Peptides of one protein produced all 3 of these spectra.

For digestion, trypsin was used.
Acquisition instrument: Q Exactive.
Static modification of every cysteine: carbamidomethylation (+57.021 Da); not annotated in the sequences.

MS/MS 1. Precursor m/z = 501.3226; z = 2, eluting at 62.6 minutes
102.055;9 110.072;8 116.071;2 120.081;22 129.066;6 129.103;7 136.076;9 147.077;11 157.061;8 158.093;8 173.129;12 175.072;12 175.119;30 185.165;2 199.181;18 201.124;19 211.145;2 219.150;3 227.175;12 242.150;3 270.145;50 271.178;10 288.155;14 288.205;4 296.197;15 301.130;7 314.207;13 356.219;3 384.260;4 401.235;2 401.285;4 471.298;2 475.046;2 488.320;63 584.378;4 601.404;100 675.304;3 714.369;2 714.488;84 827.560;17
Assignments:
y1	175.119
y2	288.205
y3	401.285
y4	488.320
y5	601.404
y6	714.488
y7	827.560
b2	175.072
b3	288.155
b4	401.235
y1-17	158.093
y2-17	271.178
y3-17	384.260
y4-17	471.298
y5-17	584.378
b2-18	157.061
b3-18	270.145
a2	147.077
internal-SL-28	173.129
internal-LL-28	199.181
internal-SL	201.124
internal-LL	227.175
internal-SLL-18	296.197
internal-SLL	314.207
Call: SSLLLSLLR [99%]

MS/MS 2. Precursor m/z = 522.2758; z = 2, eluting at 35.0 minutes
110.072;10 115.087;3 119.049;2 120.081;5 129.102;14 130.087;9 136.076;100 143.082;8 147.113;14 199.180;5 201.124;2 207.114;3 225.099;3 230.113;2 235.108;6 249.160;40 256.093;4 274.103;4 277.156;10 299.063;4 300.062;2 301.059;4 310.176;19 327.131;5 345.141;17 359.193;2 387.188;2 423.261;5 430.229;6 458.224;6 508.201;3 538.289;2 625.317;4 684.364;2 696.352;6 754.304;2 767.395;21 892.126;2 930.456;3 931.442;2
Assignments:
y1	147.113
y2	310.176
y3	423.261
y4	538.289
y5	625.317
y6	696.352
y7	767.395
y8	930.456
b2	277.156
y1-18	129.102
y1-17	130.087
a2	249.160
internal-AA-28	115.087
internal-AA	143.082
internal-YA-28	207.114
internal-AAS	230.113
internal-YA	235.108
internal-ASD-18	256.093
internal-ASD	274.103
internal-AASD	345.141
internal-ASDI	387.188
imm Y	136.076
Call: LYAASDIYK [99%]

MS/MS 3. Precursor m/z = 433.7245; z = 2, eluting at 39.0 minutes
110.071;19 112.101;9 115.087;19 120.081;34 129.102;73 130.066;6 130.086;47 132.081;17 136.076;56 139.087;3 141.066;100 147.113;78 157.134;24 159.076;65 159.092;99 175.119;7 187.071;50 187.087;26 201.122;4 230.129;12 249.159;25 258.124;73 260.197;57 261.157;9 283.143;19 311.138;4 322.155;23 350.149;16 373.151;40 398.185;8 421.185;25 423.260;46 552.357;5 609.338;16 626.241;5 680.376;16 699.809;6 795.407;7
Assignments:
y1	147.113
y2	260.197
y3	423.260
y4	609.338
y5	680.376
y6	795.407
b2	187.071
y1-18	129.102
y1-17	130.086
a2	159.076
internal-AW-28	230.129
internal-AW	258.124
internal-WY-28	322.155
internal-WY	350.149
internal-DAW	373.151
internal-AWY	421.185
imm Y	136.076
imm W	159.092
Call: ADAWYLK [99%]

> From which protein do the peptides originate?
TPR protein (TPE_1563, S6A082, Treponema pedis).

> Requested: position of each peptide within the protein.
LYAASDIYK (140-148), ADAWYLK (260-266), SSLLLSLLR (647-655).

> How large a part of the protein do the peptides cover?
25 of 658 residues; coverage 4%.